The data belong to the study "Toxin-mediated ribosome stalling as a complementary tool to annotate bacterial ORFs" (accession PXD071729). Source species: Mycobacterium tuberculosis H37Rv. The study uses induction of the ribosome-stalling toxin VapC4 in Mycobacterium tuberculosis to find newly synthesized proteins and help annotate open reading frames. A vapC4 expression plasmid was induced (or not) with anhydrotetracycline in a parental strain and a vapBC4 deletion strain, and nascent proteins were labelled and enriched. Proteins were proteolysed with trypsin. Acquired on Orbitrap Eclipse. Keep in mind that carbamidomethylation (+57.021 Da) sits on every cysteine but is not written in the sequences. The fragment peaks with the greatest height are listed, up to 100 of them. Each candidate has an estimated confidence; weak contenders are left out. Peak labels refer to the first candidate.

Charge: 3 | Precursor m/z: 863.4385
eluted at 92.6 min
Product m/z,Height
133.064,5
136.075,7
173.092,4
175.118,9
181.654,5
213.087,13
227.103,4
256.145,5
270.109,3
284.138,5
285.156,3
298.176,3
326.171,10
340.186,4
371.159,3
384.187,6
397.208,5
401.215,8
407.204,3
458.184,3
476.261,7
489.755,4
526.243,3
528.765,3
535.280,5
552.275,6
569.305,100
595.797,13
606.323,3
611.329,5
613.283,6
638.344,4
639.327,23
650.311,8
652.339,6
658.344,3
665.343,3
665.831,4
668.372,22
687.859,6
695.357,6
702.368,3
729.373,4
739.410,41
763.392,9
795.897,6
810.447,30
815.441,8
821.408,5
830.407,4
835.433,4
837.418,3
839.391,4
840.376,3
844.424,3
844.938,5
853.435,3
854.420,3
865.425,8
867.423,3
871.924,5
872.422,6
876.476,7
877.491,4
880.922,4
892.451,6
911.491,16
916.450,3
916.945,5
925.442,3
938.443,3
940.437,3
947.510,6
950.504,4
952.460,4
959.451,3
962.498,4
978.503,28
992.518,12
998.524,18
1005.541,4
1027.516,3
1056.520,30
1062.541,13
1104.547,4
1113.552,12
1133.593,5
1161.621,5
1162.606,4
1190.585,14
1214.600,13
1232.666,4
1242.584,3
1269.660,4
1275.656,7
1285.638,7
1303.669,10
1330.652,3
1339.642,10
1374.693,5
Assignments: y1 +R at 175.118, y3 +PE at 401.215, y5 +PA at 569.305, y5++ at 285.156, y6 +V at 668.372, y7 +A at 739.410, y8 +A at 810.447, y9 +T at 911.491, y10 +S at 998.524, y11 +D at 1113.552, y12 +T at 1214.600, y13 +A at 1285.638, b4 at 526.243, b5 +L at 639.327, b7 +PE at 865.425, b8 +L at 978.503, b8++ at 489.755, b10 +PD at 1190.585, b10++ at 595.797, b11 +I at 1303.669, b11++ at 652.339, b12 +A at 1374.693, b12++ at 687.859, b14++ +TD at 795.897, b17++ +STA at 925.442, y3-NH3 at 384.187, y5-NH3 at 552.275, y17-H2O++ at 853.435, b13-H2O++ at 729.373, b15-H2O++ at 830.407, b16-H2O++ at 880.922, b17-H2O++ at 916.450, b17-NH3++ at 916.945, b18-NH3++ at 952.460, a5 at 611.329, a8 at 950.504, AT internal at 173.092, PD internal at 213.087, PE internal at 227.103, LPD internal at 326.171, LPE internal at 340.186, PDIA internal at 397.208, PQHL internal at 476.261, PDIATD internal at 613.283, Imm-Y at 136.075
Proposed peptide: YPQHLPELPDIATDSTAAVPAPER, near certain
Modified residues: none
Theoretical neutral mass: 2587.2918 Da
Mass error: +0.7 ppm
Explained intensity: 64%
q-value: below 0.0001
From protein: Probable nonspecific lipid-transfer protein (Rv1627c, O06144)
Residues: 252-275
Species: Mycobacterium tuberculosis
Observed mass: 2587.294 Da
Residues the ladder does not order: Y1-H4, P6-E7, P9-D10, P20-A21, P22-E23
Probable co-eluting peptide: VEHVVCDVTSTAQVDALIDSTTAR [z=3] - y5 at 535.280, y6 at 650.311, y7 at 763.392, y8 at 876.476, b8 at 938.443, y9 at 947.510, y10 at 1062.541